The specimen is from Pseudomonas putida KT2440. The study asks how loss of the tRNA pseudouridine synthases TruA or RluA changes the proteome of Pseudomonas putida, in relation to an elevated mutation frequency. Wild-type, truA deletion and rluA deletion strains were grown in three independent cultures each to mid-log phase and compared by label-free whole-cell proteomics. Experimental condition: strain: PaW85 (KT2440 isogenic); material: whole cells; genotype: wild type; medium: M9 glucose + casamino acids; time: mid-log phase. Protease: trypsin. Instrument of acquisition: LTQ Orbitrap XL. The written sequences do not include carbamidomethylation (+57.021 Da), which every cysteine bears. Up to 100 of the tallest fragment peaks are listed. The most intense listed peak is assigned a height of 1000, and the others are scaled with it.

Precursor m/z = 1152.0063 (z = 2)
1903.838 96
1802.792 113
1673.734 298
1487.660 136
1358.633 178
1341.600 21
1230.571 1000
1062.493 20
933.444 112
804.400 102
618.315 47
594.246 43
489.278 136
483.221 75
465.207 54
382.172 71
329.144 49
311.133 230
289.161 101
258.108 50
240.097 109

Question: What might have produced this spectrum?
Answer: EQAATEGEEQPAEEWETVNR, 95%

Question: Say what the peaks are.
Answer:
289.161: y2
489.278: y4
618.315: y5
804.400: y6
933.444: y7
1062.493: y8
1230.571: y10
1358.633: y11
1487.660: y12
1673.734: y14
1802.792: y15
1903.838: y16
258.108: b2
329.144: b3
1341.600: y11-17
240.097: b2-18
311.133: b3-18
382.172: b4-18
483.221: b5-18